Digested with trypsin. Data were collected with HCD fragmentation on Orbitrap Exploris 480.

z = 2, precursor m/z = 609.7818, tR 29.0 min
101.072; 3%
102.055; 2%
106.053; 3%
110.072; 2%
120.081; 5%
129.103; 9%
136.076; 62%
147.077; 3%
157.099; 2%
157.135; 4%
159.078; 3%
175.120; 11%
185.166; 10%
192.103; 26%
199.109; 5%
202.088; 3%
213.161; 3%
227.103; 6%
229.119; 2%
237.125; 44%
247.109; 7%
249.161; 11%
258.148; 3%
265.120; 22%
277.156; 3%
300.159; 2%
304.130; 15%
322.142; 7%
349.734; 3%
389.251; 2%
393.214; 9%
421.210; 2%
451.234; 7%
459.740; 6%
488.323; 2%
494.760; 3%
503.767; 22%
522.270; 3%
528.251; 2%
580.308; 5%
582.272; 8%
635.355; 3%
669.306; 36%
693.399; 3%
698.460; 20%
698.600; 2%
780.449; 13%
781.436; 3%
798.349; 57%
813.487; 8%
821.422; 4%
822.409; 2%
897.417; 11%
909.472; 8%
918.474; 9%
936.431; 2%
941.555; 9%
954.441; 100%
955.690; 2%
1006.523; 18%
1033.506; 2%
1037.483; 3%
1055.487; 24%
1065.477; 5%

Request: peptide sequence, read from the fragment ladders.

The precursor is at m/z 609.7818, its charge is 2+, and its neutral mass is 1217.549 Da.

y ions, from the C-terminus, starting at water plus a proton (19.018):
y1 175.120: +156.102 = R
y3 451.234: +276.114 = a mass that would fit E + F
y4 582.272: +131.038 = M
y5 669.306: +87.034 = S
y6 798.349: +129.043 = E
y7 897.417: +99.068 = V
y8 954.441: +57.024 = G
y9 1055.487: +101.046 = T
Subtracting the last y ion from MH+: 163.07 = Y

From the N-terminus, the b series, with one proton (1.007) as its origin:
b2 265.120: +264.113 = a mass that would fit T + Y
b3 322.142: +57.022 = G
b4 421.210: +99.068 = V

The steps fix YTGVESM<276.114>R, where a mass stands for residues that they leave open.

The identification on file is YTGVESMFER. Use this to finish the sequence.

FE weighs 276.111, for the gap of 276.114.
Its calculated mass is 1217.539 Da, and the precursor gives 1217.549.

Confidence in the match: 0.99
Peak labels:
ion	m/z
y8	954.441
immonium Y	136.076
y6	798.349
a2	237.125
y5	669.306
y9	1055.487
b2	265.120
b3-H2O	304.130
y7	897.417
y1	175.120
internal GV-CO	129.103
a4	393.214
y4	582.272
y3	451.234
b2-H2O	247.109
b3	322.142
immonium F	120.081
internal TGV	258.148
internal TG	159.078
y9-H2O	1037.483
immonium E	102.055
internal GV	157.099
b4	421.210
y8-H2O	936.431
internal VE	229.119
y9++	528.251